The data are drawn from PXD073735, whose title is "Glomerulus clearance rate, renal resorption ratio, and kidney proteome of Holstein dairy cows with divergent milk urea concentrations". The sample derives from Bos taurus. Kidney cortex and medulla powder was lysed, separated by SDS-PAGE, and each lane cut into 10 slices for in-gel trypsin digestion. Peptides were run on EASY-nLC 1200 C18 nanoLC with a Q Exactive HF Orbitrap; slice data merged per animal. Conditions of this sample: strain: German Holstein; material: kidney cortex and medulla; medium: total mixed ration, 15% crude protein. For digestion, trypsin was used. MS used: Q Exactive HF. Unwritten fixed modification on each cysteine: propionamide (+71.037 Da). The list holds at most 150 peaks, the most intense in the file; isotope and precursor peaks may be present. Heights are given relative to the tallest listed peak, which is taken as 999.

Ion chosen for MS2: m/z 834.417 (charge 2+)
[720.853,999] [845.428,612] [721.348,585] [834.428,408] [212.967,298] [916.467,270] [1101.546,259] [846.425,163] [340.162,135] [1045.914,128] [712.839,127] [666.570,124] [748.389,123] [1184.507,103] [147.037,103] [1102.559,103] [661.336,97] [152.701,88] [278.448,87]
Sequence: VGAPGGQGQAPSGMGALGR (confidence 90%)
Molecular formula: C68H114N24O23S | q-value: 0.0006 | Neutral mass: 1666.819 Da
What each peak is: internal PGGQ at 340.16; y_16 2+ at 720.85; y_16 2+ isotope at 721.35; y_9 at 845.43; y_9 isotope at 846.43; y_10 at 916.47; y_12 at 1101.55; y_12 isotope at 1102.56